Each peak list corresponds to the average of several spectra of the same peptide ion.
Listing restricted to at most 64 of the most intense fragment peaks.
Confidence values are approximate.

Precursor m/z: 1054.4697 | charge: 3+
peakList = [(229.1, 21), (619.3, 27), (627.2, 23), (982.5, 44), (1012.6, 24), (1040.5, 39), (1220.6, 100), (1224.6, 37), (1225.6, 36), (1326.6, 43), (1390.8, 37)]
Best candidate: NDMVEYFGEQLSGFAFTAN[Deamidated]GWVQSYGSR 35%; alternatively NDMVEYFGEQLSGFAFTANGWVQ[Deamidated]SYGSR 20%; alternatively none of these 45%
The fragments leave the site open.
Fragment ions for the first candidate: 982.5 -> y8; 1326.6 -> y12 or b11

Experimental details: Species of origin: Zea mays. How were the ions fragmented? By HCD. Low-resolution MS/MS; allow 0.5 m/z on fragment masses.